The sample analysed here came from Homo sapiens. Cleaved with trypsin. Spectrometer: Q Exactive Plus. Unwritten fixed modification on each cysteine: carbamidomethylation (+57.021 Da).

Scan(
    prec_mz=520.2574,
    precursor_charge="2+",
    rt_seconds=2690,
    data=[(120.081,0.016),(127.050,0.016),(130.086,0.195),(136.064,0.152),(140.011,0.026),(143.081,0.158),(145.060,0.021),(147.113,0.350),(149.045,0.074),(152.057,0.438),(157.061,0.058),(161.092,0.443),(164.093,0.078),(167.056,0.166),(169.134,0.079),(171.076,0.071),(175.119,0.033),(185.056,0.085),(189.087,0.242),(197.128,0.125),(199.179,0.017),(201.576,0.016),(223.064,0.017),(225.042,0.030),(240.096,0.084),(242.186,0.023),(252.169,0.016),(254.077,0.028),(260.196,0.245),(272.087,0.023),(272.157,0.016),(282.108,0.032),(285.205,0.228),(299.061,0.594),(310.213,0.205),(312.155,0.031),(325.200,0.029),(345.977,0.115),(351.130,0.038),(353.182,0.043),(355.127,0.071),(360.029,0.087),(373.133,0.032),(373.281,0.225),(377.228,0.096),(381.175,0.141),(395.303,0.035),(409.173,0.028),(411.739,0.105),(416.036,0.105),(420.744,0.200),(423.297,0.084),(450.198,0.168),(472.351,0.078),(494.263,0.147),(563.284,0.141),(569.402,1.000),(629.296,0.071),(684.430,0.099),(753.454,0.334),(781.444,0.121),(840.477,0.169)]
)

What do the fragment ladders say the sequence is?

The precursor m/z of 520.2574 at charge 2+ translates to a neutral mass of 1038.500 Da.

For the y series, read from the C-terminus and start from water plus a proton (19.018):
y1 147.113: +128.095 = K
y2 260.196: +113.083 = L/I
y3 373.281: +113.085 = L/I
y4 472.351: +99.070 = V
y5 569.402: +97.051 = P
y6 684.430: +115.028 = D
Delta (MH+ - last y): 355.08 = residues left unassigned

What the steps support is [355.08]DPVLLK; they leave the rest open. L = Leu or Ile.

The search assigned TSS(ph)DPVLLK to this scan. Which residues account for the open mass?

TSS(ph) accounts for the 355.08 gap (calc. 355.078).
The whole peptide comes to 1038.500 Da, against 1038.500 measured.

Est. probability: 99%
Ions assigned: y1 = 147.113; y2 = 260.196; y3 = 373.281; y4 = 472.351; y5 = 569.402; y5++ = 285.205; y6 = 684.430; b2 = 189.087; y1-NH3 = 130.086; y2-H2O = 242.186; y7-H3PO4 = 753.454; y7-H3PO4++ = 377.228; y8-H3PO4 = 840.477; y8-H3PO4++ = 420.744; b2-H2O = 171.076; b4-H3PO4 = 373.133; a2 = 161.092; internal-PV-CO = 169.134; internal-PV = 197.128; internal-PVL = 310.213; internal-DPV = 312.155; internal-PVLL = 423.297